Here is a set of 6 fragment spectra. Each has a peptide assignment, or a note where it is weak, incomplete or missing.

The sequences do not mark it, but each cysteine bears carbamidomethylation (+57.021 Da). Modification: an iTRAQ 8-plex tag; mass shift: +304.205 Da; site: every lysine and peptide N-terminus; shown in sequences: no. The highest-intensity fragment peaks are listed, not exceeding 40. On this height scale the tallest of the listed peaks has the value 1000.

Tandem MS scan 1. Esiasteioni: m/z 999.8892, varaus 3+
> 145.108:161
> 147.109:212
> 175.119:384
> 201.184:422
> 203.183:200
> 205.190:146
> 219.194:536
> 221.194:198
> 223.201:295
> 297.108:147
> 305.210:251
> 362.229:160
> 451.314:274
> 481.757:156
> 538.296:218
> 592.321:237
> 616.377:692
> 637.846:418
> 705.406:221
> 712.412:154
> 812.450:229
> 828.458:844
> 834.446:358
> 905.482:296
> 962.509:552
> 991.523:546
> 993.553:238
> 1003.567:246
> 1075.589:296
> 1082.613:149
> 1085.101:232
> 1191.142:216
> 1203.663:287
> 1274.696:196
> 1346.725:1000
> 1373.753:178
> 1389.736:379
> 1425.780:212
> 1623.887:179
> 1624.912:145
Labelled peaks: no assignments
Best candidate: no confident match

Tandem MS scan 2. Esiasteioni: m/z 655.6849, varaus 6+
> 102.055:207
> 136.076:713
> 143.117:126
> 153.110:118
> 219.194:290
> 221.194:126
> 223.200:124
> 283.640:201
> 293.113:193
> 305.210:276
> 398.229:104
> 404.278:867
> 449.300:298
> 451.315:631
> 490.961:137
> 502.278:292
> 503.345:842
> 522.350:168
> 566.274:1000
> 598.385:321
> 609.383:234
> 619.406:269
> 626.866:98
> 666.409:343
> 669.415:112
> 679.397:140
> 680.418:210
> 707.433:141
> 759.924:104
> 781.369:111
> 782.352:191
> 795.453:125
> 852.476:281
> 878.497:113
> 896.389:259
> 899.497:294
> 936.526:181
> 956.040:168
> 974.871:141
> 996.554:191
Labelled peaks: no assignments
Best candidate: not identified

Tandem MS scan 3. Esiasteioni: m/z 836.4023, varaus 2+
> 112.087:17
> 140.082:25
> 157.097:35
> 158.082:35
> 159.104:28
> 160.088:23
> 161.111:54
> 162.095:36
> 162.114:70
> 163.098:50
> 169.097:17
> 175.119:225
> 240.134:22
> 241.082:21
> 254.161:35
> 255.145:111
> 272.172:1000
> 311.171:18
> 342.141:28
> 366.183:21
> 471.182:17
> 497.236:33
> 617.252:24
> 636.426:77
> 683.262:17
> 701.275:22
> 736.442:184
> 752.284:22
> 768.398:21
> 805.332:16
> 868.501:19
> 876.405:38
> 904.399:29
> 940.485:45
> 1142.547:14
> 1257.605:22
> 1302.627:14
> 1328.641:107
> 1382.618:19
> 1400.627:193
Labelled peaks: no assignments
Best candidate: not identified

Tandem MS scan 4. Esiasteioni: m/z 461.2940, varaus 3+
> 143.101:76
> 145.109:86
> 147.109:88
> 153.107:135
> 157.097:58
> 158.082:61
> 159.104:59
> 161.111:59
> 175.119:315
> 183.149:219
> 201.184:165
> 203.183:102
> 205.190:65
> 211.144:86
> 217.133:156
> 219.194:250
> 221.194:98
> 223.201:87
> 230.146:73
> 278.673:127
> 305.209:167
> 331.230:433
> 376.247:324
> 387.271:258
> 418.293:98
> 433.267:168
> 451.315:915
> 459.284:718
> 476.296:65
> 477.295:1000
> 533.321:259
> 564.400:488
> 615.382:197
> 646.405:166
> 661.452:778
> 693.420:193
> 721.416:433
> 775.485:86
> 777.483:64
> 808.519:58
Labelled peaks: y1 at 451.32; y2 at 564.40; y3 at 661.45; y3++ at 331.23; y4 at 808.52; b1 at 376.25; b2 at 477.30; b4 at 721.42; b2-H2O at 459.28; a4 at 693.42; internal PL-CO at 183.15; internal PL at 211.14; whole tag at 305.21
Best candidate: ATPFPLK
Confidence: very likely
Monoisotopic mass: 1380.8590 Da
Mass error: +0.8 ppm
Intensity explained: 63%
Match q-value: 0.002
Residues whose order the peaks leave open: none

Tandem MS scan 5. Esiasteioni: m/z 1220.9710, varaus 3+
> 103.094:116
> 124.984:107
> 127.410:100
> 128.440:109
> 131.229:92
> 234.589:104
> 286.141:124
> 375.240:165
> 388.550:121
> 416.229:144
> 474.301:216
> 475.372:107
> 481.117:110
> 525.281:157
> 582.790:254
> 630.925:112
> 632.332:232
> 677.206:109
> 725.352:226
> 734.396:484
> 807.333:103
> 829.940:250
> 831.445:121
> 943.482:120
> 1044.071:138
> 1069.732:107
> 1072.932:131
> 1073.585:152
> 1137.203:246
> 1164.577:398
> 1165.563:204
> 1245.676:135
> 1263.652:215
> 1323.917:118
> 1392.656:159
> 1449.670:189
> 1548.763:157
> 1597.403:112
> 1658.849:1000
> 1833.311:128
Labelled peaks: y3 at 375.24; y4 at 474.30; y7++ at 416.23; y9 at 1073.59; y11 at 1245.68; y15 at 1658.85; y15++ at 829.94; b4 at 734.40; b5 at 831.45; b8 at 1164.58; b9 at 1263.65; b12 at 1548.76; y8-NH3 at 943.48; internal ADV at 286.14
Best candidate: DTVNPFADVEGVLLDLPSTQTALEELDVSLR
Confidence: very likely
Monoisotopic mass: 3659.9089 Da
Mass error: -4.8 ppm
Intensity explained: 50%
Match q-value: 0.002
Residues whose order the peaks leave open: D1-N4, F6-D8, E10-V12, L13-L16, P17-Q20, T21-A22, L23-E24, E25-D27, S29-R31

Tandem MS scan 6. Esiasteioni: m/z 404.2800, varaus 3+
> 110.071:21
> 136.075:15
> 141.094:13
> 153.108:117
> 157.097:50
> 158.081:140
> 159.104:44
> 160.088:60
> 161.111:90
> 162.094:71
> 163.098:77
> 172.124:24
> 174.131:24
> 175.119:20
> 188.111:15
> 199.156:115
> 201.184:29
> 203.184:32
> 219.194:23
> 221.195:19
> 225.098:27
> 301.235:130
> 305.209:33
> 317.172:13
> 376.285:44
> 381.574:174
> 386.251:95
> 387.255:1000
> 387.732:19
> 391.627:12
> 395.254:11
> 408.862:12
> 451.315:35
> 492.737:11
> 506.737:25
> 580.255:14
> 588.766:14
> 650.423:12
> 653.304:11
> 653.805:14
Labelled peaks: no assignments
Best candidate: no reliable match

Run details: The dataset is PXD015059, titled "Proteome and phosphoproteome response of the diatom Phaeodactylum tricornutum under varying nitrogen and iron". The sample analysed here came from Phaeodactylum tricornutum. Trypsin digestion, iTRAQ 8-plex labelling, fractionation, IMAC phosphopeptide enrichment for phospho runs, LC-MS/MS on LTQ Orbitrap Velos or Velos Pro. The sample was digested using trypsin. Spectrometer: LTQ Orbitrap Velos.